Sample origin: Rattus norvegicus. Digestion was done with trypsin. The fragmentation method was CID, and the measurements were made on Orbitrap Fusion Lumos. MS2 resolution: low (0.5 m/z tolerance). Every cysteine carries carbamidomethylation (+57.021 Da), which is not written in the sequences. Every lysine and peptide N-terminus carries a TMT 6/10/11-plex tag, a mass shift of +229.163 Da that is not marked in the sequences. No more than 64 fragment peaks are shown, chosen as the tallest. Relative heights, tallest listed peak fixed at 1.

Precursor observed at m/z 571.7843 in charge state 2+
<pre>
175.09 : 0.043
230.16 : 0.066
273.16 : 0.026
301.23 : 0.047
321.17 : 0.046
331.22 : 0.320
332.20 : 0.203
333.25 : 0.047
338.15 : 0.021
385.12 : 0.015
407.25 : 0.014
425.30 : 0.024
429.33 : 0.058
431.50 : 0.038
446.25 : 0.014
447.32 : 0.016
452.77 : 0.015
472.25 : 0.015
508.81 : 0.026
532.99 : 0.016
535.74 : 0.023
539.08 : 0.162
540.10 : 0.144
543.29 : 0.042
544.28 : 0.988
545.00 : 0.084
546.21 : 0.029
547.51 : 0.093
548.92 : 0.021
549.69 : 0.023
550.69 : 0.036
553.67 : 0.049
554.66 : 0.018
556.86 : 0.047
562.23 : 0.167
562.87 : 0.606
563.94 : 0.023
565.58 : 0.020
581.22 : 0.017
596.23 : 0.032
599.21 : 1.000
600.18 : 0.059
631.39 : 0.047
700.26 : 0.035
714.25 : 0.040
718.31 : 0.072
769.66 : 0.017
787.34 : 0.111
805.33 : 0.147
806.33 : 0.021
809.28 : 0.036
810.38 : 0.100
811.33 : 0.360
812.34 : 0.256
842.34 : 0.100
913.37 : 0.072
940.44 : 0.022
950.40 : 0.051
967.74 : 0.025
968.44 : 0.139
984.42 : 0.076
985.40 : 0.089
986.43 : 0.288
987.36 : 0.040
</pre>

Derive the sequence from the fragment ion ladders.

Precursor m/z 571.7843 at 2+ works out to 1141.554 Da neutral mass.

y ladder, starting at 19.018 for water plus a proton, read from the C-terminus:
y1 175.09: +156.07 = R
y2 338.15: +163.06 = Y
y3 425.30: +87.15 = S
y5 599.21: +173.91 = tentatively S + S
y6 714.25: +115.04 = D
y7 842.34: +128.09 = Q
What remains between the final y ion and the whole peptide (MH+)? 300.22 = A with the terminal +229.16

b series | from N-terminus | start H+ (1.007):
b1 301.23: +300.22 = A with the terminal +229.16
b2 429.33: +128.10 = Q
b3 544.28: +114.95 = D
b4 631.39: +87.11 = S
b5 718.31: +86.92 = S
b6 805.33: +87.02 = S
b7 968.44: +163.11 = Y
(MH+ - H2O) less the final b ion: 156.11 = R

Match = AQDSSSYR, mass (calc.) = 1141.557 Da.

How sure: confident, 99%
Peaks accounted for: 175.09: y1, 338.15: y2, 425.30: y3, 599.21: y5, 714.25: y6, 842.34: y7, 301.23: b1, 429.33: b2, 544.28: b3, 631.39: b4, 718.31: b5, 805.33: b6, 968.44: b7, 321.17: y2-NH3, 581.22: y5-H2O, 700.26: b5-H2O, 787.34: b6-H2O, 950.40: b7-H2O, 273.16: a1, 940.44: a7, 562.87: parent-H2O²⁺, 600.18: y5 isotope, 806.33: b6 isotope